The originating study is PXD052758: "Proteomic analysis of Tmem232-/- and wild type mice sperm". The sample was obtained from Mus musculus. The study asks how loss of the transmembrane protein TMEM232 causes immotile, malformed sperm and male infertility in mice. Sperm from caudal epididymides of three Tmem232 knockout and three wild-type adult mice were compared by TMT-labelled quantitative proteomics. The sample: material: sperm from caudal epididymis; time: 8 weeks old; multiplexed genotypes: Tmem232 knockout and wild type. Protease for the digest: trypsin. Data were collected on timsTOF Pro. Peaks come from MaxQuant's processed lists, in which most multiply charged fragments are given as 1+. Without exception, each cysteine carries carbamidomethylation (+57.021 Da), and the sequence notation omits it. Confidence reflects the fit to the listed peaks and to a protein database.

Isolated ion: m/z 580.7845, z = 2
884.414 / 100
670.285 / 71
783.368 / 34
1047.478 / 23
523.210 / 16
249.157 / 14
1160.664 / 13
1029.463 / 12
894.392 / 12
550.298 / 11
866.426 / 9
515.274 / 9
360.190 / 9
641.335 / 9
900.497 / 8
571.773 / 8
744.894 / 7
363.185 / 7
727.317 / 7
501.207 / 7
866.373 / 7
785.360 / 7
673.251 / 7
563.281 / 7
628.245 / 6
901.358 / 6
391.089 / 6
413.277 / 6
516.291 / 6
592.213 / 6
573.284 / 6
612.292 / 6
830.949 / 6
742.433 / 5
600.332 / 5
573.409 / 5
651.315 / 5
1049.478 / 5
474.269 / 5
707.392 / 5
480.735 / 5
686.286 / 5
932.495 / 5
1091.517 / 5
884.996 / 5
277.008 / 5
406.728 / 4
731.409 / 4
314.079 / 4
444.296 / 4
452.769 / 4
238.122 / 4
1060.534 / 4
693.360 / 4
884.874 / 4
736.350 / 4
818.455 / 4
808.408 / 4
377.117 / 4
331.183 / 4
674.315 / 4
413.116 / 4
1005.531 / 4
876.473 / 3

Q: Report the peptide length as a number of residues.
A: It contains 9 residues.

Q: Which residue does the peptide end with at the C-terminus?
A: Lysine [K].

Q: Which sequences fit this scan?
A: LYTIFCTDK
Match probability: 99%

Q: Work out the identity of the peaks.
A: 884.414 = y7; 670.285 = y5; 783.368 = y6; 1047.478 = y8; 249.157 = a2; 1029.463 = y8-H2O; 360.190 = b3-H2O; 571.773 = precursor-H2O++; 363.185 = y3

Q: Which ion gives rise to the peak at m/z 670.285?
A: m/z 670.285 = y5; the last 5 residues (FCTDK), charge 1+.